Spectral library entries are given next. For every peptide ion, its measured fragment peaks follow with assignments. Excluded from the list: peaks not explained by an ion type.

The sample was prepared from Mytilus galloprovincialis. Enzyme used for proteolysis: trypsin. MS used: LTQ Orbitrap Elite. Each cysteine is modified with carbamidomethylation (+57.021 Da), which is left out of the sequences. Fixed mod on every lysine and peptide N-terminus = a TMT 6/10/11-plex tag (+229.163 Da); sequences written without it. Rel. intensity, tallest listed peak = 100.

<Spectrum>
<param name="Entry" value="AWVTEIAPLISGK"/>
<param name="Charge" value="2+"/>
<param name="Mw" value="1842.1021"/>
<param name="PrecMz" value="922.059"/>
<moz>159.092 230.170 273.212 301.207 376.275 433.297 459.292 487.286 520.328 558.360 586.354 633.412 687.403 788.449 798.432 816.445 843.551 901.538 914.585 929.531 972.567 1000.562</moz>
<intensity>14 100 25 71 14 18 10 46 24 9 26 13 27 19 9 77 42 8 17 16 7 21</intensity>
<ann>"W immonium" "intact tag" "a1" "b1" "y1" "y2" "a2" "b2" "y3" "a3" "b3" "y4" "b4" "a5" "b5-H2O" "b5" "y6" "a6" "y7" "b6" "a7" "b7"</ann>
</Spectrum>
Chance of being right: 99%

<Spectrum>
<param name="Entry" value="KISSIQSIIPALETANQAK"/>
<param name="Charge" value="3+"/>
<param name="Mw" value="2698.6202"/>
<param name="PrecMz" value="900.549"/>
<moz>141.102 169.097 230.170 282.181 376.275 411.223 447.312 575.371 587.427 689.415 760.450 846.581 861.498 874.577 959.666 987.659 990.541 1087.721 1115.719 1174.759 1184.742 1202.751 1271.714 1287.843 1297.814 1315.829</moz>
<intensity>7 18 35 8 18 5 16 9 8 14 12 6 14 25 18 29 11 12 89 22 48 100 24 19 11 21</intensity>
<ann>"int. PA-CO" "int. PA" "intact tag" "int. IPA" "y1" "int. PALE" "y2" "y3" "b1" "y4" "y5" "a4" "y6" "b4" "a5" "b5" "y7" "a6" "b6" "a7" "b7-H2O" "b7" "y10" "a8" "b8-H2O" "b8"</ann>
</Spectrum>
Chance of being right: 99%

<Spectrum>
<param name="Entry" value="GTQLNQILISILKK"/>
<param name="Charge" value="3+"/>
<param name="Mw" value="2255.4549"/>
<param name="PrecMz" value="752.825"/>
<moz>101.071 228.135 230.170 243.109 287.192 356.193 376.275 388.239 488.302 516.298 601.387 629.382 733.533 743.424 843.489 846.617 871.484 959.703 984.570 1046.733 1097.651 1159.816 1210.724 1272.901</moz>
<intensity>10 8 100 13 7 11 25 18 10 72 12 48 17 65 25 33 89 10 33 56 26 34 8 27</intensity>
<ann>"Q immonium" "int. LN" "intact tag" "int. NQ" "b1" "int. QLN" "y1" "b2" "a3" "b3" "a4" "b4" "y2" "b5" "a6" "y3" "b6" "y4" "b7" "y5" "b8" "y6" "b9" "y7"</ann>
</Spectrum>
Chance of being right: 99%